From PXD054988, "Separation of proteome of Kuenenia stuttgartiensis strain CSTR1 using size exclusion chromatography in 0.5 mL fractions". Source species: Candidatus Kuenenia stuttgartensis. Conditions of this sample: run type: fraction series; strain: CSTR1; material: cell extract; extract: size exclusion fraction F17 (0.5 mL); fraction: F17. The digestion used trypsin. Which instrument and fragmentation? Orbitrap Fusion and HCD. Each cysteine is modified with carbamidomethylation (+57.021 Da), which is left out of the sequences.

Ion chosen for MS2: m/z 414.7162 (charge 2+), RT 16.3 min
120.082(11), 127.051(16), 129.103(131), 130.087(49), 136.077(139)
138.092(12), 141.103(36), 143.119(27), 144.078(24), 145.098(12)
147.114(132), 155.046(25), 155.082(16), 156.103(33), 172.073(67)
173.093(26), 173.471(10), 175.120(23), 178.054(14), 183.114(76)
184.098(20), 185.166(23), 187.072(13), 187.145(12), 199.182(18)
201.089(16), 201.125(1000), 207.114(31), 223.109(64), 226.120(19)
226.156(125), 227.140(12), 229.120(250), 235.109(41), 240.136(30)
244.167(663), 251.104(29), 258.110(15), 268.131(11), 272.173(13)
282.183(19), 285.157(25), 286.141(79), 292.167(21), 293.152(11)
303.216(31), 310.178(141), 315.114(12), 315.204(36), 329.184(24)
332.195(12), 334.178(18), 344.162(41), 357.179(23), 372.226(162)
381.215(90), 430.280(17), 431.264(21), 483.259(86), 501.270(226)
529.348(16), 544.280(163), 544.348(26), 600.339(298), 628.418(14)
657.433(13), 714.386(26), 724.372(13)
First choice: NGIYAYK - 99%
Modified residues: none; Formula: C39H57N9O11; Theoretical neutral mass: 827.4178 Da; Precursor error: +0.1 ppm; Backbone bonds with an ion: 6 of 6; Precursor neutral mass: 827.418 Da; Order not shown by the fragments: none
Explained peaks: 147.114 y1; 310.178 y2; 381.215 y3; 544.280 y4; 329.184 y5^2+; 714.386 y6; 172.073 b2; 285.157 b3; 129.103 y1-18; 130.087 y1-17; 292.167 y2-18; 293.152 y2-17; 155.046 b2-17; 268.131 b3-17; 144.078 a2; 136.077 imm. Y